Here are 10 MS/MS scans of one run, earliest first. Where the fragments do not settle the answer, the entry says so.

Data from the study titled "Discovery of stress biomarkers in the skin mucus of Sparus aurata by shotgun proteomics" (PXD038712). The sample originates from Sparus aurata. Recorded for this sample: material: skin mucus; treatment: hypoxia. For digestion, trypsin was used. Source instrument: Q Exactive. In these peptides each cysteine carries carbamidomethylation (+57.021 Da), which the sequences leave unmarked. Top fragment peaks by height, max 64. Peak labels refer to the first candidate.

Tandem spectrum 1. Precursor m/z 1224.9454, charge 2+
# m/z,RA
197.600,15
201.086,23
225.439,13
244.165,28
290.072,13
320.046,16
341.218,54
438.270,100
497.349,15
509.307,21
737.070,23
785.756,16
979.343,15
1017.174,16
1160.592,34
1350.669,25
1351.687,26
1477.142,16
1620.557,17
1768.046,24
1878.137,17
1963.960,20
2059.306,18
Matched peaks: [(244.165, "y2 +PK"), (341.218, "y3 +P"), (438.270, "y4 +P"), (509.307, "y5 +A"), (201.086, "b2 +AE")]
Proposed peptide: AEESDDDDDDDDESEEEAPPPK - about even, 60%
Neutral mass: 2447.876 Da

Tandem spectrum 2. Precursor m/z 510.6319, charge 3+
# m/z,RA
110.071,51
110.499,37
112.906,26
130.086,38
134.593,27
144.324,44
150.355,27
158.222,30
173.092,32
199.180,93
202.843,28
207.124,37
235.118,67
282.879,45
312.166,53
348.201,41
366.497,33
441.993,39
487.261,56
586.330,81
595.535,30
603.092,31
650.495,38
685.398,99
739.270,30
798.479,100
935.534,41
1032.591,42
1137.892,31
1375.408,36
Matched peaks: [(487.261, "y5"), (586.330, "y6 +V"), (685.398, "y7 +V"), (798.479, "y8 +I"), (935.534, "y9 +H"), (1032.591, "y10 +P"), (312.166, "y3-NH3"), (199.180, "a2"), (207.124, "internal PH-CO"), (235.118, "internal PH"), (348.201, "internal PHI"), (110.071, "H immonium")]
Proposed peptide: LLAEAPHIVVGTPGR - highly likely, 90%
Intensity explained: 56% | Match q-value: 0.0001 | Neutral mass: 1528.874 Da

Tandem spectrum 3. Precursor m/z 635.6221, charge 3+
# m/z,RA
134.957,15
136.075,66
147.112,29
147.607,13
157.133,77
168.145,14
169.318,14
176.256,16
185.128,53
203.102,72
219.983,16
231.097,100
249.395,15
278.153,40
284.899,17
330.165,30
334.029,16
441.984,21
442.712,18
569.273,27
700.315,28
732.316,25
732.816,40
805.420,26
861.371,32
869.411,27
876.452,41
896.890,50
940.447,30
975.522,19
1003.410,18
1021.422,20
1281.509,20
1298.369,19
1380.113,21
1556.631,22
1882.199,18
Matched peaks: [(147.112, "y1 +K"), (278.153, "y2 +M"), (569.273, "y5 +AGY"), (700.315, "y6 +M"), (732.316, "y12++"), (185.128, "b2 +LA"), (732.816, "b13++"), (157.133, "a2"), (136.075, "Y immonium")]
Proposed peptide: LAEQAERYEDMAGYMK - highly likely, 90%
Intensity explained: 34% | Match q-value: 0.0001 | Neutral mass: 1903.844 Da

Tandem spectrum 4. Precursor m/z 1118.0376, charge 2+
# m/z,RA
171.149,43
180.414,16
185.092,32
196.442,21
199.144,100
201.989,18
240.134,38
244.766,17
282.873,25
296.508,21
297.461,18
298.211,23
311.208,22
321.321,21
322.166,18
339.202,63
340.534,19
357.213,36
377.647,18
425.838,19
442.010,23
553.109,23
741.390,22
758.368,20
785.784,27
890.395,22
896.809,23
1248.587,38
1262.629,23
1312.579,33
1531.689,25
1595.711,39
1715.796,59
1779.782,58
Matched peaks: [(1312.579, "y11"), (1595.711, "y14 +PDA"), (1779.782, "y16 +PS"), (890.395, "y16++"), (199.144, "b2 +VV"), (298.211, "b3 +V"), (758.368, "y7-CH4SO"), (1248.587, "y11-CH4SO"), (1715.796, "y16-CH4SO"), (171.149, "a2"), (357.213, "internal VVSA")]
Proposed peptide: VVVSAPSPDAPM[Oxidation]FVM[Oxidation]GVNEEK - highly likely, 90%
Intensity explained: 46% | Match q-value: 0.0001 | Neutral mass: 2234.061 Da

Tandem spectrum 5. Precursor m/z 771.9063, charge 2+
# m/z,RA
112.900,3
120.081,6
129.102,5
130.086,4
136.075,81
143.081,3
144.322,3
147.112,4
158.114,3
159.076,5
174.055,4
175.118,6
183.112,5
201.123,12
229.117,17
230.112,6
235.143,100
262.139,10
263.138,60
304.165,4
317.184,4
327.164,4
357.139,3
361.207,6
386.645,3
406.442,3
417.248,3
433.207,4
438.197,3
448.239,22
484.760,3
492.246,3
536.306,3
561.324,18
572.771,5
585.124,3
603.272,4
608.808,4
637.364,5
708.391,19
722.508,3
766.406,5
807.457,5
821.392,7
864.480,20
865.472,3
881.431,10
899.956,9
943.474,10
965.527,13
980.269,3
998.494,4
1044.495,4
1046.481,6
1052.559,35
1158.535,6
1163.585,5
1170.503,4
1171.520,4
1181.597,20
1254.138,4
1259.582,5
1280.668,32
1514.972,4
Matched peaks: [(147.112, "y1 +K"), (262.139, "y2 +D"), (361.207, "y3 +V"), (448.239, "y4 +S"), (561.324, "y5 +L"), (708.391, "y6 +F"), (807.457, "y7 +V"), (864.480, "y8 +G"), (965.527, "y9 +T"), (1052.559, "y10 +S"), (1181.597, "y11 +E"), (1280.668, "y12 +V"), (263.138, "b2 +YV"), (129.102, "y1-H2O"), (130.086, "y1-NH3"), (1163.585, "y11-H2O"), (235.143, "a2"), (159.076, "internal TG"), (183.112, "internal LS-H2O"), (201.123, "internal LS"), (229.117, "internal VE"), (304.165, "internal GVF"), (417.248, "internal GVFL"), (120.081, "F immonium"), (136.075, "Y immonium")]
Proposed peptide: YVVESTGVFLSVDK - almost certain, 99%
Intensity explained: 74% | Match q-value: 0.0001 | Neutral mass: 1541.798 Da

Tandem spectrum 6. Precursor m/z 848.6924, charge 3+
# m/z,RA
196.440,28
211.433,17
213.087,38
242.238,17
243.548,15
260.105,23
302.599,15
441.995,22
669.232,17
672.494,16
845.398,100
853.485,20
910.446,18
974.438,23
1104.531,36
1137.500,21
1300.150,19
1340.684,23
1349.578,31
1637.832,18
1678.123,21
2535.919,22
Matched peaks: [(845.398, "y7"), (974.438, "y8 +E"), (1137.500, "y9 +Y"), (1349.578, "y11 +PD")]
Proposed peptide: NGNYCVLQMDPDYEPDETEVR - about even, 60%
Neutral mass: 2543.055 Da

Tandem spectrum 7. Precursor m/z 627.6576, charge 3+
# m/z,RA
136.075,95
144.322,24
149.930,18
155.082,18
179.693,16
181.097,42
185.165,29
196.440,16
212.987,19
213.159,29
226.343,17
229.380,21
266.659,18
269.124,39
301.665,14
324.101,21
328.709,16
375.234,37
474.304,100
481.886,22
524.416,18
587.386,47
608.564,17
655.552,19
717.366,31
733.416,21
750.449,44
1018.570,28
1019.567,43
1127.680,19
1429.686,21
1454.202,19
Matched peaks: [(375.234, "y3 +SIR"), (474.304, "y4 +V"), (587.386, "y5 +I"), (750.449, "y6 +Y"), (1018.570, "y9 +PGN"), (213.159, "b2 +VI"), (733.416, "y6-NH3"), (185.165, "a2"), (155.082, "internal PG"), (269.124, "internal PGN"), (324.101, "internal YC"), (136.075, "Y immonium")]
Proposed peptide: VIYCPTEPGNYIVSIR - highly likely, 90%
Intensity explained: 54% | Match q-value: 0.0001 | Neutral mass: 1879.951 Da

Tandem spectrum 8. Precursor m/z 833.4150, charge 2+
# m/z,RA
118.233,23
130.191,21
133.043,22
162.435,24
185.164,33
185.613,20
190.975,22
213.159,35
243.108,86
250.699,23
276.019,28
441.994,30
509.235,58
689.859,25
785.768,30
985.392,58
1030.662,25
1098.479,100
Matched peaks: [(509.235, "y5"), (985.392, "y9"), (1098.479, "y10 +L"), (213.159, "b2 +VI"), (185.164, "a2"), (243.108, "internal NQ")]
Proposed peptide: VINQILTEMDGMSSK - highly likely, 90%
Intensity explained: 56% | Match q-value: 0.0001 | Neutral mass: 1664.815 Da

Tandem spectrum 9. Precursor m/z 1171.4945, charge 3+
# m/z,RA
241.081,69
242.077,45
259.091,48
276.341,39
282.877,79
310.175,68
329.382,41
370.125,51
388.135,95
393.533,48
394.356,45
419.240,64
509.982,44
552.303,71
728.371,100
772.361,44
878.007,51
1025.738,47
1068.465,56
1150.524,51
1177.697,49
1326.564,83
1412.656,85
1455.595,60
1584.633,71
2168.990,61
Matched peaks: [(310.175, "y2 +YK"), (552.303, "y4 +EL"), (1068.465, "y8"), (1326.564, "y10 +EE"), (1455.595, "y11 +E"), (1584.633, "y12 +E"), (419.240, "b3 +YVR"), (728.371, "b6 +PPD"), (1412.656, "b12"), (241.081, "internal EE-H2O"), (259.091, "internal EE"), (370.125, "internal EEE-H2O"), (388.135, "internal EEE")]
Proposed peptide: YVRPPDPSEELEEEEEEEEEEEEEELYK - highly likely, 90%
Intensity explained: 59% | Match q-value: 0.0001 | Neutral mass: 3511.462 Da

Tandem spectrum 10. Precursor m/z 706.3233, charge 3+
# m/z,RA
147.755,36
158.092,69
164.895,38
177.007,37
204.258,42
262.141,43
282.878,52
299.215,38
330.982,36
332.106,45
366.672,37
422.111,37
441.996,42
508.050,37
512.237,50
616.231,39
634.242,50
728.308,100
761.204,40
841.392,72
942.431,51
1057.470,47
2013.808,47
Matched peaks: [(512.237, "y4"), (728.308, "y6 +SE"), (841.392, "y7 +L"), (942.431, "y8 +T"), (1057.470, "y9 +D"), (634.242, "b6"), (616.231, "b6-H2O"), (158.092, "a2"), (332.106, "internal SED")]
Proposed peptide: NAFDDAIAELDTLSEDSYK - highly likely, 90%
Intensity explained: 48% | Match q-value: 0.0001 | Neutral mass: 2115.948 Da